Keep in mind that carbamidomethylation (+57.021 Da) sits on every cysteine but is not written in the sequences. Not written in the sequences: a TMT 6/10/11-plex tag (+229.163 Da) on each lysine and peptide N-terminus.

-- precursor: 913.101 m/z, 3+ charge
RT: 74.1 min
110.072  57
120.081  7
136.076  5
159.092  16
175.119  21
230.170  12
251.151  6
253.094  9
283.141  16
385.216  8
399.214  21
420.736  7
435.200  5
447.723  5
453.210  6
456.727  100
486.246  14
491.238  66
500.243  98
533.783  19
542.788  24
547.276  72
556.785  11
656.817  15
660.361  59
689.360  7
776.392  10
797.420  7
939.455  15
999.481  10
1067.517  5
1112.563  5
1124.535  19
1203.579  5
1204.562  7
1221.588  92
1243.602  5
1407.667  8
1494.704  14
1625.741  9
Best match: MADLHDSIMSWPGQYSTQVGER - secure, 99%
Mods: only the fixed ones
Chemical formula: C115[13C]4H182N31[15N]O38S2
Calculated monoisotopic mass: 2736.2839 Da
Intensity explained: 91%
Bond coverage: 15 of 21
Precursor neutral mass: 2736.281 Da
Residues whose order the peaks leave open: M1-D3, T17-E21
Peak labels: 175.119 -> y1; 689.360 -> y6; 776.392 -> y7; 939.455 -> y8; 1067.517 -> y9; 1124.535 -> y10; 1221.588 -> y11; 1407.667 -> y12; 1494.704 -> y13; 1625.741 -> y14; 547.276 -> b3; 660.361 -> b4; 797.420 -> b5; 399.214 -> b5^2+; 456.727 -> b6^2+; 999.481 -> b7; 500.243 -> b7^2+; 1112.563 -> b8; 556.785 -> b8^2+; 1243.602 -> b9; 1203.579 -> y11-H2O; 1204.562 -> y11-NH3; 447.723 -> b6-H2O^2+; 491.238 -> b7-H2O^2+; 656.817 -> b10-H2O^2+; 251.151 -> int LH; 253.094 -> int HD; 283.141 -> int PGQ; 453.210 -> int LHDS; 110.072 -> imm(H); 136.076 -> imm(Y); 159.092 -> imm(W); 230.170 -> intact tag

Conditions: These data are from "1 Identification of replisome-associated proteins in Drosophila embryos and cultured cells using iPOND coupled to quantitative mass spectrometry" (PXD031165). Sampled organism(s): Drosophila melanogaster. Sample details: extract: iPOND streptavidin pull-down of EdU-labelled nascent chromatin; multiplexed conditions: EdU pulse and thymidine chase replicates. For digestion, trypsin was used. Fragmentation = HCD.